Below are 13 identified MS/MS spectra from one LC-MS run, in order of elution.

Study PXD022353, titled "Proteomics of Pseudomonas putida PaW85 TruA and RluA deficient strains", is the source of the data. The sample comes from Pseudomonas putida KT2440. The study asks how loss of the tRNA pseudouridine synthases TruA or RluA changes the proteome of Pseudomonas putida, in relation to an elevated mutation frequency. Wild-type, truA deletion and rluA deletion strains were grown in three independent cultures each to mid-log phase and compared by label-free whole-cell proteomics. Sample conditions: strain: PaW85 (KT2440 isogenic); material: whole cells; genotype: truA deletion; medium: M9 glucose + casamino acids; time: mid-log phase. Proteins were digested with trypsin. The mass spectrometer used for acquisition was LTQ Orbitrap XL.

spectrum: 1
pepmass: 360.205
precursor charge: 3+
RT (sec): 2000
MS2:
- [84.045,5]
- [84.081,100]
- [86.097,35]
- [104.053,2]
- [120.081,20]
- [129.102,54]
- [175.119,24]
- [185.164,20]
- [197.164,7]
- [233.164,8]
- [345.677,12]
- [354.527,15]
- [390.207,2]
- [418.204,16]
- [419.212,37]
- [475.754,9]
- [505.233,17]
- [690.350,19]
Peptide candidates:
  KLFGSKNER - 99%
Explained intensity: 73% | Protein match: Protein translocase subunit SecA (secA, Q88N69) | Residues: 8-16 | Order not fixed by the main ion series: G4-K6, N7-E8
Peak annotations:
84.045	immonium E-H2O
84.081	immonium K-NH3
86.097	immonium L/I
120.081	immonium F
175.119	y1+
345.677	y6++
354.527	precursor-NH3+++
418.204	y3+
419.212	y7++
475.754	y8++
690.350	y6+

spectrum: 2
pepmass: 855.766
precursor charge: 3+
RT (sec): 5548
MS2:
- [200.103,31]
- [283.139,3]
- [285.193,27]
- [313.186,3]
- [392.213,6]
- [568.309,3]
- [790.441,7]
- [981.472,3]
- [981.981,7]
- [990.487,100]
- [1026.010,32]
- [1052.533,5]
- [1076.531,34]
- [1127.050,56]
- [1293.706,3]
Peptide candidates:
  AGAITTAPNESSGDLKFDGNKVSGTK - 90%
Explained intensity: 100% | Protein match: Outer membrane protein OprG (oprG, Q88QI8) | Residues: 32-57 | Order not fixed by the main ion series: A1-A3, P8-D14, L15-K16, F17-D18, G19-V22, S23-K26
Peak annotations:
200.103	b3+
283.139	internal-APN
285.193	a4+
313.186	b4+
392.213	y4+
568.309	b7-H2O+
790.441	y8+
981.472	y19-H2O++
981.981	y19-NH3++
990.487	y19++
1026.010	y20++
1052.533	y10+
1076.531	y21++
1127.050	y22++
1293.706	y12+

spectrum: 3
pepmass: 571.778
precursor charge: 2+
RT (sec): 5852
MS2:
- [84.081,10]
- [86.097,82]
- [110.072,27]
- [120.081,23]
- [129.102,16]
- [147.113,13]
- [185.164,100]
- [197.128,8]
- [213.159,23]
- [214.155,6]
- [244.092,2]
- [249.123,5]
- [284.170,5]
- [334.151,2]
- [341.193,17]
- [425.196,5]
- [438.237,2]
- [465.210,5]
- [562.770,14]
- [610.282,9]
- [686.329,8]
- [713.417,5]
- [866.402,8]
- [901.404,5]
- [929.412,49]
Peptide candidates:
  QLGSFGDGYAK - 90%
Explained intensity: 40% | Protein match: Methyl-accepting chemotaxis transducer (PP_0584, Q88QB0) | Residues: 234-244 | Order not fixed by the main ion series: Q1-L2, G3-F5, G6-D7, G8-A10
Peak annotations:
84.081	immonium K-NH3
86.097	immonium L/I
120.081	immonium F
129.102	y1-H2O+
147.113	y1+
214.155	a2+
438.237	y4+
562.770	precursor-H2O++
610.282	y6+
901.404	y9+

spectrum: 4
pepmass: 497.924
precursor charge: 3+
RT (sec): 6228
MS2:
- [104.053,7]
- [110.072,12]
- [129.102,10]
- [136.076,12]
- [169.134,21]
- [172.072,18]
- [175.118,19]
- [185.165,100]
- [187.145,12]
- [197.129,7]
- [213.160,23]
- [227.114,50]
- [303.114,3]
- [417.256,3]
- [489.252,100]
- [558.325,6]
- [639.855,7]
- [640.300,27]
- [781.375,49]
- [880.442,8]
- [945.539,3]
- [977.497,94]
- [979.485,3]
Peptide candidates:
  IVGGGMPVGC(+57.02)FGGKR - 90%
Explained intensity: 81% | Protein match: Glutamate-1-semialdehyde 2,1-aminomutase (hemL, Q88DP0) | Residues: 266-280 | Order not fixed by the main ion series: I1-V2, G3-M6, G9-F11, G12-K14
Peak annotations:
104.053	immonium M
169.134	internal-PV-CO
172.072	internal-GGG
175.118	y1+
185.165	a2+
197.129	internal-PV
213.160	b2+
303.114	internal-GGGM
417.256	y4+
489.252	y9++
640.300	y13++
781.375	y7+
880.442	y8+
977.497	y9+

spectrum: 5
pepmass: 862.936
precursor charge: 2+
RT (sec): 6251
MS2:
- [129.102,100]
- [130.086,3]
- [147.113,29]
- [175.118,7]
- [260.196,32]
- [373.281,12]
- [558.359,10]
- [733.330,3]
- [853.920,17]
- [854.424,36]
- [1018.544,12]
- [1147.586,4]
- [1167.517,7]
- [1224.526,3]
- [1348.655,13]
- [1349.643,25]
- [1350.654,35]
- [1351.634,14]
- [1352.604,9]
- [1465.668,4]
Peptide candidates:
  KGYTQEC(+57.02)SNVGQLLK - 99%
Explained intensity: 75% | Protein match: Choline / betaine / carnitine ABC transporter-substrate binding protein (cbcX, Q88R38) | Residues: 238-252 | Order not fixed by the main ion series: K1-Q5, C7-V10
Peak annotations:
129.102	y1-H2O+
130.086	y1-NH3+
147.113	y1+
260.196	y2+
373.281	y3+
558.359	y5+
733.330	b13++
853.920	precursor-H2O++
854.424	precursor-NH3++
1018.544	y9+
1147.586	y10+
1167.517	b10+
1224.526	b11+
1352.604	b12+
1465.668	b13+

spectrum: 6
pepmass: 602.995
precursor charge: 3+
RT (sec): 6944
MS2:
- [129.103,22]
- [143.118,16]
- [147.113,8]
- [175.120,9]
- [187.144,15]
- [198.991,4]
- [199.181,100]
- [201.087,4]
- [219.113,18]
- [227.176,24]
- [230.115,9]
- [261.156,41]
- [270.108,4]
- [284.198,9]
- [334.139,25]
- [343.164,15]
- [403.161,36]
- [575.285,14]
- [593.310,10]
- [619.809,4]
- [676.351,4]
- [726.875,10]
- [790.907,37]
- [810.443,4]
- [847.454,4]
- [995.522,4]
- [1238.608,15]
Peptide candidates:
  ILGATIDQNAHAELVNK - 99%
Explained intensity: 65% | Protein match: ATP synthase subunit b (atpF, Q88BX0) | Residues: 135-151 | Order not fixed by the main ion series: D7-Q8, N9-A10, H11-V15
Peak annotations:
129.103	y1-H2O+
147.113	y1+
199.181	a2+
201.087	internal-AE
227.176	b2+
230.115	internal-GAT
261.156	y2+
284.198	b3+
619.809	y11++
676.351	y12++
726.875	y13++
790.907	y15++
810.443	y7+
847.454	y16++
995.522	y9+
1238.608	y11+

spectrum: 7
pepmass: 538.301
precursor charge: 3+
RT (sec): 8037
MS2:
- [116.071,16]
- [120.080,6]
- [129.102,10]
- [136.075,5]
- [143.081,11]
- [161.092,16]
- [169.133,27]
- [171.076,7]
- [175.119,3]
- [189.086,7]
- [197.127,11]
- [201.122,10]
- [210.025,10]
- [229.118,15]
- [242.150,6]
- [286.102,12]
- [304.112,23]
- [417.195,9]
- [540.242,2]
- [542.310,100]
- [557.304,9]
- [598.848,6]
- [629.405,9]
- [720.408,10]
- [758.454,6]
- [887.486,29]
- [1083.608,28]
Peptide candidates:
  STDLIPVEEGVGKIR - 99%
Explained intensity: 79% | Protein match: Oxaloacetate decarboxylase (PP_1389, Q88N27) | Residues: 129-143 | Order not fixed by the main ion series: S1-T2, P6-V7, G10-I14
Peak annotations:
161.092	a2+
169.133	internal-PV-CO
171.076	b2-H2O+
175.119	y1+
189.086	b2+
197.127	internal-PV
201.122	internal-DL-CO
229.118	internal-DL
286.102	b3-H2O+
304.112	b3+
417.195	b4+
542.310	y10++
598.848	y11++
629.405	y6+
758.454	y7+
887.486	y8+
1083.608	y10+

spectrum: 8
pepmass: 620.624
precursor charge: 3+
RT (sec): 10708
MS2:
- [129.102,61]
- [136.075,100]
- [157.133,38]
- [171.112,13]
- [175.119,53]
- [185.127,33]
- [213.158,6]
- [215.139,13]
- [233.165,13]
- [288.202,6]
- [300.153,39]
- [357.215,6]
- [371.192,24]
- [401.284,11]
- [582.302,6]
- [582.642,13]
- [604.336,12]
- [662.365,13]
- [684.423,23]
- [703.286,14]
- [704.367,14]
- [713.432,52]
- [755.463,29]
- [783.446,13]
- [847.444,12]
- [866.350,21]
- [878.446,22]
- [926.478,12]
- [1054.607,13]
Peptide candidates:
  AMHDTFYFNANM(+15.99)LLR - 99%
Explained intensity: 36% | Protein match: Phenylalanine--tRNA ligase alpha subunit (pheS, Q88K23) | Residues: 153-167 | Order not fixed by the main ion series: A1-F6, N9-A10, N11-M12
Peak annotations:
136.075	immonium Y
175.119	y1+
288.202	y2+
401.284	y3+
662.365	y5+
703.286	b6+
783.446	y7-CH4SO+
847.444	y7+
866.350	b7+

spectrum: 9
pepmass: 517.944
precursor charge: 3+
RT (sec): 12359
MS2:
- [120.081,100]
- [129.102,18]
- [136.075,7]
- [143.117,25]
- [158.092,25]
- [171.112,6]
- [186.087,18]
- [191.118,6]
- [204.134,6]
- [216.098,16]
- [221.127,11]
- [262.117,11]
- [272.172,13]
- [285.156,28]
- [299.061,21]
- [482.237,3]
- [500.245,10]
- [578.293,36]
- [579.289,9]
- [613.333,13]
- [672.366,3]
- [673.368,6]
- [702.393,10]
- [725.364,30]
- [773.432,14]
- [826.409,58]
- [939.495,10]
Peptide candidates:
  NAVSQIITFGTMAAK - 99%
Explained intensity: 77% | Protein match: DNA polymerase III subunit alpha (dnaEA, Q88MG5) | Residues: 427-441 | Order not fixed by the main ion series: N1-A2, S4-Q5, G10-K15
Peak annotations:
120.081	immonium F
129.102	y1-H2O+
143.117	internal-AV-CO
158.092	a2+
171.112	internal-AV
186.087	b2+
216.098	internal-SQ
285.156	b3+
482.237	b5-H2O+
500.245	b5+
578.293	y6+
613.333	b6+
725.364	y7+
826.409	y8+
939.495	y9+

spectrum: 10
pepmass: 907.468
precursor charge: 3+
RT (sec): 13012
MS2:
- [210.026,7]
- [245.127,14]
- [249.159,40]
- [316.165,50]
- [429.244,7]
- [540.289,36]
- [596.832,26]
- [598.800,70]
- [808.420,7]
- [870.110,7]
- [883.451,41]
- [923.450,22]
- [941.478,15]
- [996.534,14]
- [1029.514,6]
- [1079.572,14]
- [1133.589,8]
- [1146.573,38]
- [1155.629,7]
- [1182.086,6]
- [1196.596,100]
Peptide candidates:
  IPFAPDIEITLEANPGTFEQDKFK - 90%
Explained intensity: 73% | Protein match: Heme chaperone HemW (yggW, Q88CS9) | Residues: 100-123 | Order not fixed by the main ion series: I1-F3, P5-E8, T10-N14, P15-T17, F18-K24
Peak annotations:
245.127	internal-PF
316.165	internal-PFA
429.244	b4+
598.800	y10++
883.451	b8+
923.450	y7-H2O+
941.478	y7+
996.534	b9+
1079.572	b10-H2O+
1146.573	y20++
1182.086	y21++
1196.596	y10+

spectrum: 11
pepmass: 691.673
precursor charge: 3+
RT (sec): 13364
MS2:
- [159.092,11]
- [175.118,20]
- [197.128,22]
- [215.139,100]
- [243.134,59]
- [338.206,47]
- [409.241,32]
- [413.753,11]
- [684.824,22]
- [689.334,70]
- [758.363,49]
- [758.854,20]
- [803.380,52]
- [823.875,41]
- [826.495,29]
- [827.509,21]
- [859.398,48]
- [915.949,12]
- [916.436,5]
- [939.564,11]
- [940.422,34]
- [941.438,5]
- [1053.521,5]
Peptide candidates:
  ELLAMFWELHNPTQGMR - 99%
Explained intensity: 79% | Protein match: Peptide methionine sulfoxide reductase MsrA (msrA, Q88QZ8) | Residues: 118-134 | Order not fixed by the main ion series: E1-L2, W7-E8, L9-H10, P12-M16
Peak annotations:
159.092	immonium W
175.118	y1+
215.139	a2+
243.134	b2+
338.206	b3-H2O+
409.241	b4-H2O+
684.824	y11++
689.334	y6+
758.363	y12++
803.380	y7+
823.875	y13++
859.398	y14++
915.949	y15++
941.438	b16-NH3++
1053.521	y9+

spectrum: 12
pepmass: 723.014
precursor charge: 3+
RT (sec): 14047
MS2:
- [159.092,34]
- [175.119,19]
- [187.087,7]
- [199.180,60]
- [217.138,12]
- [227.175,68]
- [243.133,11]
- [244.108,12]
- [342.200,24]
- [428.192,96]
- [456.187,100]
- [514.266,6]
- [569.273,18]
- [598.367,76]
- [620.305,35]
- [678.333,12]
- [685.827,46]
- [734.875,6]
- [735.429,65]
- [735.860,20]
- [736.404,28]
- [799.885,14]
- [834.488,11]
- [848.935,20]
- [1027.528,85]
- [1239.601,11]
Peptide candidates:
  (-17.03)-QTGWLEVMGC(+57.02)GMVHPNVLR - 90%
Explained intensity: 64% | Protein match: Phenylalanine--tRNA ligase alpha subunit (pheS, Q88K23) | Residues: 274-292 | Order not fixed by the main ion series: Q1-W4, E6-V7, G9-M12, P15-L18
Peak annotations:
159.092	immonium W
175.119	y1+
243.133	internal-LE
244.108	internal-GW
342.200	internal-LEV
428.192	a4+
456.187	b4+
569.273	b5+
598.367	y5+
620.305	y11++
685.827	y12++
735.429	y6+
799.885	y14++
834.488	y7+
1239.601	y11+

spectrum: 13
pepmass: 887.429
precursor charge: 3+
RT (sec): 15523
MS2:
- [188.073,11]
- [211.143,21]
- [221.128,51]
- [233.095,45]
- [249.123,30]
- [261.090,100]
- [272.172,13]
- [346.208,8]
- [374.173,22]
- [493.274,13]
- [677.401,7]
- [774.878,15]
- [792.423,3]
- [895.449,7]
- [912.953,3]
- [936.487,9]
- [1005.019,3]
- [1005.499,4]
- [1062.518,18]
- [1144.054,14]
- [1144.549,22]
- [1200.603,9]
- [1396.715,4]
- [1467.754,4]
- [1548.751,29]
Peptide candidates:
  MELYDAIGYHAFEQSLDALFAQK - 99%
Explained intensity: 59% | Protein match: 2-methylisocitrate lyase (prpB, Q88KF6) | Residues: 272-294 | Order not fixed by the main ion series: M1-E2, A6-I7, G8-H10, F12-L16, A18-L19, A21-K23
Peak annotations:
233.095	a2+
261.090	b2+
346.208	y3+
374.173	b3+
493.274	y4+
677.401	y6+
792.423	y7+
912.953	y16++
1005.019	y18++
1062.518	y19++
1144.054	y20++
1144.549	y20++ isotope
1200.603	y21++
1396.715	y12+
1467.754	y13+